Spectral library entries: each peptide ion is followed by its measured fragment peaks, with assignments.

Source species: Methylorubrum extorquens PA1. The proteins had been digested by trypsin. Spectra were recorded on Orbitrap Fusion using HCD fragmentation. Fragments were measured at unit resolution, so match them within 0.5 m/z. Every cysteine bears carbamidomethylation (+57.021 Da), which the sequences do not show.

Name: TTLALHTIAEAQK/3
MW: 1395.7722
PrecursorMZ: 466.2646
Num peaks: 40
110.32 24 H immonium
112.21 18
129.10 50 y1-18
130.21 100
147.06 40 y1
157.14 88
173.18 13
175.10 91 a2
185.12 28 b2-18
187.18 21
200.12 19
203.10 41 b2
215.18 17
239.07 13
251.14 20
258.13 26 y2-17
275.06 13 y2
286.05 18
298.15 14 b3-18
329.71 15
338.76 17
346.16 32 y3
439.95 79
440.79 41
449.41 81 y8(2+)
496.73 32
497.60 17
505.65 22
506.35 17
532.51 13 y10-18(2+)
536.35 19
541.56 35 y10(2+)
546.37 30 y5
589.08 32
597.97 63 y11(2+)
659.44 44 y6
661.40 15
760.49 60 y7
761.40 25 y7 13C
897.64 33 y8
Conf.: 99%

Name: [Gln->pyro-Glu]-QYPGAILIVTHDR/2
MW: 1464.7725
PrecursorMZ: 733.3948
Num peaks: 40
136.19 13 Y immonium
171.06 14
175.14 20 y1
226.09 29
311.12 22
339.19 16
346.08 18
429.27 55 b4
430.32 18 b4 13C
453.22 14
468.41 13
472.21 19 a5
500.24 55 b5
501.24 19 b5 13C
528.33 46 y4
529.55 13
537.61 18
556.41 21
573.90 20
582.99 33
596.44 95 y11(2+)
597.33 18
602.22 13
610.20 15
613.28 30 b6
618.24 14
627.39 64 y5
628.39 43
632.61 14
662.74 13
679.81 16
697.44 14
740.45 67 y6
741.39 33 y6 13C
742.79 12
772.13 17
853.55 100 y7
854.55 75
966.64 33 y8
967.72 24 y8 13C
Conf.: 99%

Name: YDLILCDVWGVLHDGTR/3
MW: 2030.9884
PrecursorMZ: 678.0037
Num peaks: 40
120.20 42
136.17 53 Y immonium
227.04 49
246.51 50
275.94 37
279.13 52 b2
333.21 36 y3
370.35 33
375.00 37
392.16 71 b3
406.40 44
418.29 40
451.57 49
458.22 44
460.24 39
468.21 31
473.46 35
477.85 36
488.02 32
521.15 41 y9(2+)
557.19 34
570.25 38 y10(2+)
618.47 39 b10(2+)
633.90 36
651.07 31
660.50 31
668.82 45
670.04 36
671.40 33
693.66 34
698.33 58 y6
699.08 37
707.64 34 y12(2+)
721.10 65
764.75 100 y13(2+)
836.45 50
854.55 80 y8
895.03 34
903.64 53
1040.53 51 y9
Conf.: 99%

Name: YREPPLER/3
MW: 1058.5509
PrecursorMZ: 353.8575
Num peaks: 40
115.16 11
116.17 13
119.13 12
129.19 16
130.21 10
136.10 59 Y immonium
147.18 17
157.19 11
158.11 12 y1-17
175.12 83 y1
225.31 13 b3(2+)
242.18 13
246.13 10
250.71 100
260.07 9
264.90 9
269.03 11
273.76 31 b4(2+)
286.15 14 y2-18
287.05 15
303.07 45
304.13 57 y2
305.15 10
307.95 10
319.12 13
320.16 38 b2
322.12 13 b5(2+)
337.24 18
382.26 12
383.14 32
417.22 68 y3
418.22 28
421.16 39 a3
422.20 12
449.17 77 b3
450.25 21 b3 13C
514.26 67 y4
515.26 24 y4 13C
546.33 63 b4
547.33 21 b4 13C
Conf.: 99%